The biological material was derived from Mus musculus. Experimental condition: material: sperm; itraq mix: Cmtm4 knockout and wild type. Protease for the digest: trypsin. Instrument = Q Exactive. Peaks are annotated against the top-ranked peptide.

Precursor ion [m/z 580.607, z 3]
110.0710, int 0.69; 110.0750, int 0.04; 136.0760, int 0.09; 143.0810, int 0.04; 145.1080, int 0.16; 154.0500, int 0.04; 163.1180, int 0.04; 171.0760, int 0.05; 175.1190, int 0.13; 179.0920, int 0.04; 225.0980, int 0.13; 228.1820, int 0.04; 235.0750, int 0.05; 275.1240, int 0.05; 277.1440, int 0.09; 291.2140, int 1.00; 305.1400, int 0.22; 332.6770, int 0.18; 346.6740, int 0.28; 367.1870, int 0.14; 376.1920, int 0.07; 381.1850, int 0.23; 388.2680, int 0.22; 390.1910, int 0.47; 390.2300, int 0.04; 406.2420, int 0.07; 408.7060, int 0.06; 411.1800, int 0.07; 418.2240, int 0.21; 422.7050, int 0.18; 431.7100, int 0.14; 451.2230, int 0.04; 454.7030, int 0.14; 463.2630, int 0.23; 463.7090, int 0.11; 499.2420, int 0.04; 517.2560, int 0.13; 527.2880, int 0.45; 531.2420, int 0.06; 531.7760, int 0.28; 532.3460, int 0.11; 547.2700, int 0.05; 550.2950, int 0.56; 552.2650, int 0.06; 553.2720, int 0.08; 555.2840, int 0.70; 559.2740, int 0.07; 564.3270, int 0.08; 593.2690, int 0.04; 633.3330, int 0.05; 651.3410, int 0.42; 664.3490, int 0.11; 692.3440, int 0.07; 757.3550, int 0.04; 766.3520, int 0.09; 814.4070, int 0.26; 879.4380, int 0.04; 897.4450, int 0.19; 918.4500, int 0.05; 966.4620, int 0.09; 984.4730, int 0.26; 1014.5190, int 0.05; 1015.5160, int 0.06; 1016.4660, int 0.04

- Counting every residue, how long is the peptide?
  The peptide is 12 residues long.

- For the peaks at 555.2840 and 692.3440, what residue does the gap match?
  Spacing 137.0600 -> histidine (H), residue mass 137.0589.

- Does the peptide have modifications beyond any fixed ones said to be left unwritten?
  Affirmative: an iTRAQ 4-plex tag on the N-terminus, carbamidomethylation on C1, oxidation on M6 and an iTRAQ 4-plex tag on K12.

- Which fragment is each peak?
  291.21 is y1 | 406.24 is y2 | 463.26 is y3 | 550.30 is y4 | 651.34 is y5 | 814.41 is y6 | 593.27 is y9^2 | 305.14 is b1 | 418.22 is b2 | 555.28 is b3 | 692.34 is b4 | 346.67 is b4^2 | 390.19 is b5^2 | 463.71 is b6^2 | 633.33 is y5-18 | 897.45 is y7-64 | 984.47 is y8-64 | 381.19 is b5-18^2 | 454.70 is b6-18^2 | 277.14 is a1 | 390.23 is a2 | 527.29 is a3 | 664.35 is a4 | 559.27 is prec-64^3 | 225.10 is int. HS | 235.08 is int. SM[Oxidation] | 275.12 is int. HH | 110.07 is imm(H) | 136.08 is imm(Y) | 145.11 is whole tag

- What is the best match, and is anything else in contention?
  {"[iTRAQ4plex]-C[Carbamidomethyl]LHHSM[Oxidation]YTSGDK[iTRAQ4plex]": "secure, 99%"}

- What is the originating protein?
  A-kinase anchor protein 4 (Akap4, Q60662), residues 246 to 257.

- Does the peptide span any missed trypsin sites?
  It has none.